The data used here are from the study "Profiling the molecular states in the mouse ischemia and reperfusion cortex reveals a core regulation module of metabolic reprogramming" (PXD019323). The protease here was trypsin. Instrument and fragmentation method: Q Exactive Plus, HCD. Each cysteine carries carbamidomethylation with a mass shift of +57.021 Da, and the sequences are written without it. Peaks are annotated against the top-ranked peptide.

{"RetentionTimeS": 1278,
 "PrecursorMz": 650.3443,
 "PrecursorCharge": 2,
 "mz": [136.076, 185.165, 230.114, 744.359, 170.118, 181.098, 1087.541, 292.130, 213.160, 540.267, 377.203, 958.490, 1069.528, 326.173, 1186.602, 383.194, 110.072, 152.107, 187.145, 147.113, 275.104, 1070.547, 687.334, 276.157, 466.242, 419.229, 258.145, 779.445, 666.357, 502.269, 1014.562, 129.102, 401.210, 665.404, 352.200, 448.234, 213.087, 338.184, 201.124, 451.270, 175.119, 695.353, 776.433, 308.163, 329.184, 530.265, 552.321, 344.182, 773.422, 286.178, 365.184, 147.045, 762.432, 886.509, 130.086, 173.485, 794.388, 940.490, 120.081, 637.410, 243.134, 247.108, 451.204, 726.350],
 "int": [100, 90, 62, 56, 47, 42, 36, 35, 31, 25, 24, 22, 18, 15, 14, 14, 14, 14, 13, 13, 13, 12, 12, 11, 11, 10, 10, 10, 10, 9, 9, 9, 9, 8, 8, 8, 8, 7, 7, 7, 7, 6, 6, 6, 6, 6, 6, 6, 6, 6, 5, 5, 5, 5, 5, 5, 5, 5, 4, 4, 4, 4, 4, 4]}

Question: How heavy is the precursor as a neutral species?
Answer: Taking the proton mass 1.00728 off the m/z and then multiplying by 2 gives 1298.674 Da.

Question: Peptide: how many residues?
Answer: Peptide length = 10 residues.

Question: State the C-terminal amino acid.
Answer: Lysine, written K.

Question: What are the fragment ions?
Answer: 136.076 (immonium Y); 185.165 (a2); 744.359 (y6); 1087.541 (y8); 213.160 (b2); 540.267 (y4); 377.203 (y3); 958.490 (y7); 1069.528 (y8-H2O); 326.173 (int(EK(+86.04)-H2O)); 1186.602 (y9); 147.113 (y1); 687.334 (y5); 276.157 (y2); 419.229 (int(K(+86.04)GF)); 258.145 (y2-H2O); 129.102 (y1-H2O); 344.182 (int(EK(+86.04))); 130.086 (y1-NH3); 940.490 (y7-H2O); 120.081 (immonium F); 726.350 (y6-H2O)

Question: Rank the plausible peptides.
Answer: IVEK(+86.04)GFYTEK (probable, 90%)

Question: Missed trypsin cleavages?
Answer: Missed cleavages: none.

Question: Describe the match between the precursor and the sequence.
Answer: Taking 650.3452 as the calculated m/z, the error equals -1.4 ppm.